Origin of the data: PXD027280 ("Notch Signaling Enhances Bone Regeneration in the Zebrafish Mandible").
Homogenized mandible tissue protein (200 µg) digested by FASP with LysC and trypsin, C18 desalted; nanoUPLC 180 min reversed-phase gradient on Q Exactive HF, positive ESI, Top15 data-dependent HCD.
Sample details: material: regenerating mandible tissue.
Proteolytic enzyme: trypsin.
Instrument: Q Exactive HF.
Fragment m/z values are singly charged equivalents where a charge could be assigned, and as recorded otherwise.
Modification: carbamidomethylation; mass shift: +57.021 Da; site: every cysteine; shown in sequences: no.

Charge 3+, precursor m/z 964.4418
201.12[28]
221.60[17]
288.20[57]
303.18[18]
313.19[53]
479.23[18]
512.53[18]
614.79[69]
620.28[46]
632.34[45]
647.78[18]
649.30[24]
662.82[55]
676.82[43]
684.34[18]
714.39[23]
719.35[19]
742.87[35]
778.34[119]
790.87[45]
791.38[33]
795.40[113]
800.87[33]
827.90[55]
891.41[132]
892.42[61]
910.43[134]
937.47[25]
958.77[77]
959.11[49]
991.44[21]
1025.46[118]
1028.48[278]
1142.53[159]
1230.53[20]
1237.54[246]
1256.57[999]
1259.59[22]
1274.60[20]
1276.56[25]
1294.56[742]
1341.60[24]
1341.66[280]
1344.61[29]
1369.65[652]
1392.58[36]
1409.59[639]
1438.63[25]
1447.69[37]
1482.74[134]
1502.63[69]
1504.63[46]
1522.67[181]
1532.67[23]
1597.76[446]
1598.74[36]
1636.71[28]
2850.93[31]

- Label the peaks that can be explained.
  {"288.20": "y2 +LR", "632.34": "y6", "795.40": "y7 +Y", "910.43": "y8 +D", "1025.46": "y9 +D", "1237.54": "y11 +PD", "1294.56": "y12 +G", "647.78": "y12 2+", "1409.59": "y13 +D", "1522.67": "y14 +I", "649.30": "b5", "778.34": "b6 +E", "1028.48": "b8 +IH", "1142.53": "b9 +N", "1256.57": "b10 +N", "1369.65": "b11 +L", "1482.74": "b12 +I", "1597.76": "b13 +D", "827.90": "b14 2+ +G", "991.44": "b17 2+ +PDD", "892.42": "y8-H2O", "1276.56": "y12-H2O", "1392.58": "y13-NH3", "620.28": "b10-NH3 2+", "676.82": "b11-NH3 2+", "790.87": "b13-NH3 2+", "1341.66": "a11", "958.77": "precursor-NH3 3+", "479.23": "internal-IHNN"}

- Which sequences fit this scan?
  [Acetyl]-SAYREEIHNNLIDGPDDDYSGAELR
Match confidence: secure, 99%

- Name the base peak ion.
  At m/z 1256.57: b10, corresponding to the first 10 residues (SAYREEIHNN), charge 1+.

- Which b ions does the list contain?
  b5, b6, b8, b9, b10, b11, b12, b13, b14 and b17.

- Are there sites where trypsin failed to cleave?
  1: after R4.